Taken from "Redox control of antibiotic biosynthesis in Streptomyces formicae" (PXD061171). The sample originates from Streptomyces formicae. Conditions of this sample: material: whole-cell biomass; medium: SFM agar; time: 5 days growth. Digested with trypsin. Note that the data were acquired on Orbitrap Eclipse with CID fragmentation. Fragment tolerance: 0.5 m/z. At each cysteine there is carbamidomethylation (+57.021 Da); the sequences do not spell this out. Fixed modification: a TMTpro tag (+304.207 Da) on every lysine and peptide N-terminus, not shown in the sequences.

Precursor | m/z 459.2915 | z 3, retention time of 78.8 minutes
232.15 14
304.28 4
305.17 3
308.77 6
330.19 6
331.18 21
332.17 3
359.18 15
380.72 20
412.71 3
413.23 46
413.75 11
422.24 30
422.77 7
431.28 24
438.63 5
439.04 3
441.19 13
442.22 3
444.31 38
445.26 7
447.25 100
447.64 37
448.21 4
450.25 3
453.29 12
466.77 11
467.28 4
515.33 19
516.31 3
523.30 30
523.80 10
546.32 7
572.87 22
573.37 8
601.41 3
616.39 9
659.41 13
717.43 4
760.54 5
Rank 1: ALGITTALVGR
Conf.: 0.99
Calculated monoisotopic mass: 1374.8519 Da; Precursor error: +0.5 ppm; Explained intensity: 53%; Bonds covered: 8 of 10; Residues the ladder does not order: A1-G3
Peak identities:
y2	232.15
y3	331.18
y4	444.31
y5	515.33
y6	616.39
y6²⁺	308.77
y7	717.43
y7²⁺	359.18
b3	546.32
b4	659.41
b5	760.54
b5²⁺	380.72
b6²⁺	431.28
b7²⁺	466.77
b8²⁺	523.30
b9²⁺	572.87
b10²⁺	601.41
b6-H2O²⁺	422.24
precursor-H2O³⁺	453.29
y4+i	445.26
y5+i	516.31